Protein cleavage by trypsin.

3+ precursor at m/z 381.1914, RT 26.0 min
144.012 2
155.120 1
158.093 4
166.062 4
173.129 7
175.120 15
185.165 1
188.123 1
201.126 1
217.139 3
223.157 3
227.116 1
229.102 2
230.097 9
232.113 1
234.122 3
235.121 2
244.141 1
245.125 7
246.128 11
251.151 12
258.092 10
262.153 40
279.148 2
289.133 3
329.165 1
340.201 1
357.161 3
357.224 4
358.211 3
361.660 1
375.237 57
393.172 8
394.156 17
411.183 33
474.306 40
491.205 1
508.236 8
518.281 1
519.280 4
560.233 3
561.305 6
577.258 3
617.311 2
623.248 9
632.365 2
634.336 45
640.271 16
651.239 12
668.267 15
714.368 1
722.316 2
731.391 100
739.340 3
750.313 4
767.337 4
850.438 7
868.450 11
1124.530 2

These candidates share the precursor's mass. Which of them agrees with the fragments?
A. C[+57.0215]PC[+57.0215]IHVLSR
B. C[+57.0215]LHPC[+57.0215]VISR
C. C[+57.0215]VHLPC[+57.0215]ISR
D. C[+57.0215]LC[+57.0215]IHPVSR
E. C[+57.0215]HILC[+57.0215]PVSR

Choice B (C[+57.0215]LHPC[+57.0215]VISR). Match counts for b and y ions: 8 for A, 12 for B, 5 for C, 3 for D and 4 for E.

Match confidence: 0.99
Fragment ions: y1-NH3 158.093; int IS-CO 173.129; y1 175.120; y3++ 188.123; int IS 201.126; int LH-CO 223.157; int PC[+57.0215]-CO 230.097; int HP 235.121; y2-H2O 244.141; y2-NH3 245.125; a2 246.128; int LH 251.151; int PC[+57.0215] 258.092; y2 262.153; int PC[+57.0215]V 357.161; y3-H2O 357.224; y3-NH3 358.211; y3 375.237; b3-H2O 393.172; b3 411.183; y4 474.306; b4 508.236; y5-NH3 617.311; y5 634.336; a5 640.271; b5 668.267; y6-NH3 714.368; y6 731.391; a6 739.340; b6 767.337; y7-H2O 850.438; y7 868.450